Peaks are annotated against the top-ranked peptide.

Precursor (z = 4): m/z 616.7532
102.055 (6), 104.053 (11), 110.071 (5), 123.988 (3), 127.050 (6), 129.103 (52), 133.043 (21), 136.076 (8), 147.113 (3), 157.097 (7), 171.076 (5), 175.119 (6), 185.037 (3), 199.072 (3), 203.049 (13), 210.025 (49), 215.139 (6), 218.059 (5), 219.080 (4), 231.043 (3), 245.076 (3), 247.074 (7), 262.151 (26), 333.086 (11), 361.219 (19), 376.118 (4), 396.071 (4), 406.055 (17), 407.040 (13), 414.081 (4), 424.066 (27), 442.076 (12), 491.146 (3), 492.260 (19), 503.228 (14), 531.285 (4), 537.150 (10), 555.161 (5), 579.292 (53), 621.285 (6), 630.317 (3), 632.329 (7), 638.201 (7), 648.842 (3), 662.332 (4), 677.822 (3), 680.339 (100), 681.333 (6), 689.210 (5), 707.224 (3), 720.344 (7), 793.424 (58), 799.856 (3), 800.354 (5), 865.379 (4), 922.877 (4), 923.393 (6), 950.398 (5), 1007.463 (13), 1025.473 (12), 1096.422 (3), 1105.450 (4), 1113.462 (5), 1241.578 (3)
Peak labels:
- 147.113: y1
- 720.344: y6
- 950.398: y8
- 1113.462: y9
- 621.285: y10^2
- 677.822: y11^2
- 799.856: y13^2
- 865.379: y14^2
- 157.097: b2
- 129.103: a2
- 102.055: immonium E
- 104.053: immonium M
- 133.043: immonium C(cam)
- 136.076: immonium Y
- 800.354: y13^2 iso1
Best match: GVC[Carbamidomethyl]GDMDMDEIKYDDGNC[Carbamidomethyl]K[Carbamidomethyl]GK
Estimated confidence: low
Other candidates: -

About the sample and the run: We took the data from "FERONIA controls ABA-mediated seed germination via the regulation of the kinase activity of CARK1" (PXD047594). The sample under study is from Arabidopsis thaliana. The study asks how the receptor-like kinase FERONIA controls ABA-mediated seed germination through the cytoplasmic kinase CARK1. The single deposited run is an LC-MS/MS analysis of CARK1 protein pulled down by immunoprecipitation, used to map the residues that FER phosphorylates. The sample: material: immunoprecipitated protein; extract: immunoprecipitation, tryptic digest. Enzymatic digestion was performed using trypsin. Which instrument and fragmentation? Q Exactive HF and HCD.